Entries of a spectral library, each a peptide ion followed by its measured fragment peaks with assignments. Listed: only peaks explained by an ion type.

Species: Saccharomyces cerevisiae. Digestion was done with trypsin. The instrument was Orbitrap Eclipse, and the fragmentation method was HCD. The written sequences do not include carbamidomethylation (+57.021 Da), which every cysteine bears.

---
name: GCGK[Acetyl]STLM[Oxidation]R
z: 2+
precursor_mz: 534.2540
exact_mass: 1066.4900
mz_array: [126.091, 623.317, 175.119, 786.446, 850.444, 559.319, 218.060, 190.064, 536.286, 793.422]
intensity_array: [100, 48, 46, 43, 38, 31, 19, 12, 10, 9]
ion: ["imm K(ac)-NH3", "y5", "y1", "y7-CH4SO", "y7", "y5-CH4SO", "b2", "a2", "y4", "y6"]
Match probability: 99%

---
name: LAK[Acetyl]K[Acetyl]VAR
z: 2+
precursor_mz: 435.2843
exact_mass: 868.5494
mz_array: [756.474, 685.437, 515.332, 126.092, 157.134, 345.226, 343.223, 175.120, 246.157, 185.129, 355.235, 341.220, 412.257, 378.741, 242.151, 440.288, 242.187, 498.305, 143.118, 511.326, 270.182, 668.412, 229.131, 158.093, 328.199, 525.341, 171.113, 426.278]
intensity_array: [100, 91, 81, 52, 32, 31, 26, 20, 18, 12, 11, 10, 9, 8, 7, 5, 5, 4, 4, 3, 3, 3, 2, 2, 2, 2, 1, 1]
ion: ["y6", "y5", "y4", "imm K(ac)-NH3", "a2", "y3", "y5++", "y1", "y2", "b2", "b3", "internal K[Acetyl]K[Acetyl]", "internal AK[Acetyl]K[Acetyl]", "y6++", "internal AK[Acetyl]", "internal K[Acetyl]K[Acetyl]V", "internal K[Acetyl]V-CO", "y4-NH3", "imm K(ac)", "internal AK[Acetyl]K[Acetyl]V", "internal K[Acetyl]V", "y5-NH3", "y2-NH3", "y1-NH3", "y3-NH3", "b4", "internal VA", "prec-H2O++"]
Match probability: 90%